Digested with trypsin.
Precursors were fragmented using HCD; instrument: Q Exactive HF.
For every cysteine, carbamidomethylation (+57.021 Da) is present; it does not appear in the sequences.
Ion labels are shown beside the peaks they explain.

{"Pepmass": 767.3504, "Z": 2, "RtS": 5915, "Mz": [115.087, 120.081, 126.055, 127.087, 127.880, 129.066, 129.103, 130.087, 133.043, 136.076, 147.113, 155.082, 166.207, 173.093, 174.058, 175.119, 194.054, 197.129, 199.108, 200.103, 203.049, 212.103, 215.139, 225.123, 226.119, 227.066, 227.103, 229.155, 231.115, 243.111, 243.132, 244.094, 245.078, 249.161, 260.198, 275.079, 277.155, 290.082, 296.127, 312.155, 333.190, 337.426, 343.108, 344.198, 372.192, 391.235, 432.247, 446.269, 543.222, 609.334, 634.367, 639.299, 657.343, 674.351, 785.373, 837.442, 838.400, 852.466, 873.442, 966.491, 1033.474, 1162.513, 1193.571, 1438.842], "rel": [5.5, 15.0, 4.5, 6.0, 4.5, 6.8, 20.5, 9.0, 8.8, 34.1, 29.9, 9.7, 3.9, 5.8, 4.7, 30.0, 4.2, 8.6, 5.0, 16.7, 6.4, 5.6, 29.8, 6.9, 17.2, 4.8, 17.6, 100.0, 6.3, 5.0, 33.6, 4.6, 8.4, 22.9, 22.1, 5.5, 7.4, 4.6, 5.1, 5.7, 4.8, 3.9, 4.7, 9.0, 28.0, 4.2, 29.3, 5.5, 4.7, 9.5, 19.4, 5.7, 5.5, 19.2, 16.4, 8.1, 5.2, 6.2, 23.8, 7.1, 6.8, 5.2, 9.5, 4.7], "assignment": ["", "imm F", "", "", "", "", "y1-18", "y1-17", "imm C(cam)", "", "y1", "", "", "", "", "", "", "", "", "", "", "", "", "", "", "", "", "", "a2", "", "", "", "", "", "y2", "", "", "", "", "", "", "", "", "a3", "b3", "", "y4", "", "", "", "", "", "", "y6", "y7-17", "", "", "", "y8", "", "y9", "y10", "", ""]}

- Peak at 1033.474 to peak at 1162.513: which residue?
  Peak-to-peak difference 129.039; matches glutamate (E), residue mass 129.043.

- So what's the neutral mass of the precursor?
  1532.686 Da, i.e. (m/z − 1.00728) × 2.

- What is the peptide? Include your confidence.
  (-17.03)-QFLECAQNQGDLK - very high, 99%

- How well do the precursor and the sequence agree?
  The error is -4.4 ppm, given a calculated m/z of 767.3537.

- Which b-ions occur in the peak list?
  b3.